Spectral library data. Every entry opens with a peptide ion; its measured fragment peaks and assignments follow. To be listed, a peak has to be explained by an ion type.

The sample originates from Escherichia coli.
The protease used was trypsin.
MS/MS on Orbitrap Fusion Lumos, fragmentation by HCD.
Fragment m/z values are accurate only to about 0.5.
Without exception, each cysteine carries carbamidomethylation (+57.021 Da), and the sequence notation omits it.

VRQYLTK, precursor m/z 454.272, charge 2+
129.18:100 "y1-H2O",
136.14:42 "imm(Y)",
147.13:43 "y1",
228.25:14 "a2",
239.23:14 "b2-NH3",
248.14:23 "y2",
256.17:12 "b2",
367.19:12 "b3-NH3",
384.25:20 "b3",
445.38:18 "prec-H2O 2+",
547.28:49 "b4",
548.27:17 "b4 isotope",
660.32:44 "b5",
661.33:18 "b5 isotope",
743.43:12 "b6-H2O",
761.38:12 "b6",
808.40:18 "y6",
809.36:9 "y6 isotope"
Reliability: 0.99

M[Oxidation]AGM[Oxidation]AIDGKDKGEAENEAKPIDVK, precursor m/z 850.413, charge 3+
129.18:74 "y1-H2O",
147.16:63 "y1",
191.11:56 "a2",
219.13:65 "b2",
246.19:95 "y2",
276.09:27 "b3",
361.25:30 "y3",
476.25:33 "b5-H2O",
494.25:75 "b5",
571.31:100 "y5",
572.25:35 "y5 isotope",
699.44:24 "y6",
704.42:45 "b14 2+",
914.55:44 "y17 2+"
Reliability: 0.99